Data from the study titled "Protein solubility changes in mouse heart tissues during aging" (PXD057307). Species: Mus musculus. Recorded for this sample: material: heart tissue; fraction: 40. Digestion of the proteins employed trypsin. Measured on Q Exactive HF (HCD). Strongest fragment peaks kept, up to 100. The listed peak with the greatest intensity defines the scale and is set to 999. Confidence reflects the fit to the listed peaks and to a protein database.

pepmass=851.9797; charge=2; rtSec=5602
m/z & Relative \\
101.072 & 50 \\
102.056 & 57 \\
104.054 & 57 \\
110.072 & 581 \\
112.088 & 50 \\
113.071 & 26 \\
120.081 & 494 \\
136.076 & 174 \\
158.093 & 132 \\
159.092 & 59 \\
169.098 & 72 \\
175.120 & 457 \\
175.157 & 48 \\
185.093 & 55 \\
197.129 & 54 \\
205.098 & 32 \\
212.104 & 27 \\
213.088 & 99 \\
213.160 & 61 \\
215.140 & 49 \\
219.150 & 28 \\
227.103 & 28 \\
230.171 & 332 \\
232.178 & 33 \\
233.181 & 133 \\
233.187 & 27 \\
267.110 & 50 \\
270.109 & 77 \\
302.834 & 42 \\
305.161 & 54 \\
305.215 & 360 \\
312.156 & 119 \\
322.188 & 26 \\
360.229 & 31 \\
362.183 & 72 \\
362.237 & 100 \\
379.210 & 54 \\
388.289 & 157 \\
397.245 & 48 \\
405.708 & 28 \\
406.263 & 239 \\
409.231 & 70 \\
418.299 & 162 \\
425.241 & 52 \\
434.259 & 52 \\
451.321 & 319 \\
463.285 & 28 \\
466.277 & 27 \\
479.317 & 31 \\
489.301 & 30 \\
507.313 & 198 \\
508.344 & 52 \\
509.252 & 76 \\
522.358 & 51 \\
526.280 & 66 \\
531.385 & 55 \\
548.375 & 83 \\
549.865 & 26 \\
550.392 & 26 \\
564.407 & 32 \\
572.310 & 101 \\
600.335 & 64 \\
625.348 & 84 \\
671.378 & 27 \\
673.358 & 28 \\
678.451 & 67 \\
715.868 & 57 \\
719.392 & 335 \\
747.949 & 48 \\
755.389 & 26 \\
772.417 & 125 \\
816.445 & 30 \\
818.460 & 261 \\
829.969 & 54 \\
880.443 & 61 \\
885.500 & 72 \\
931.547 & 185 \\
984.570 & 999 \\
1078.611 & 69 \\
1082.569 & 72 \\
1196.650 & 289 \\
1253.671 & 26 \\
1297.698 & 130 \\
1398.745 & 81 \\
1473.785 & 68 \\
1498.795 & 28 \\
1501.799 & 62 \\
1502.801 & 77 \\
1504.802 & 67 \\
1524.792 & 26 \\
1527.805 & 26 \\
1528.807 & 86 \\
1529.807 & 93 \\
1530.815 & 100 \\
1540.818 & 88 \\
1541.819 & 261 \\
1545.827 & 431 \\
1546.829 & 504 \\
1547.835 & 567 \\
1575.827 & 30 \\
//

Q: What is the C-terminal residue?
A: Residue: arginine (R).

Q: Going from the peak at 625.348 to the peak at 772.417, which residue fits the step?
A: The gap amounts to 147.069; the matching residue is phenylalanine (F) at residue mass 147.068.

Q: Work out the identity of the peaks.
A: y(1) = 175.120, y(2) = 322.188, y(3) = 379.210, y(4) = 526.280, y(5) = 625.348, y(6) = 772.417, y(7) = 885.500, y(8) = 984.570, y(10) = 1196.650, y(11) = 1297.698, b(1) = 406.263, b(2) = 507.313, b(4) = 719.392, b(5) = 818.460, b(6) = 931.547, b(7) = 1078.611, y(1)-NH3 = 158.093, y(2)-NH3 = 305.161, y(3)-NH3 = 362.183, y(4)-NH3 = 509.252, y(6)-NH3 = 755.389, y(9)-NH3 = 1082.569, b(2)-H2O = 489.301, a(2) = 479.317, int PDV = 312.156, int VIF = 360.229, int PDVI = 425.241, int PDVIF = 572.310, int PDVIFV = 671.378, immonium R-NH3 = 112.088, immonium F = 120.081, whole tag = 305.215

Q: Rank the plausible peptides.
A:
- [TMTpro]-TTPDVIFVFGFR, 0.99

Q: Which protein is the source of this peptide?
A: Small ribosomal subunit protein eS24 (Rps24, P62849), residues 50 to 61.

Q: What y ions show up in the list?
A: y1, y2, y3, y4, y5, y6, y7, y8, y10 and y11.

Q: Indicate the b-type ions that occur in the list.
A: b1, b2, b4, b5, b6 and b7.

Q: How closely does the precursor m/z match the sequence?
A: Referenced to the computed m/z of 851.9780, the error is +2.0 ppm.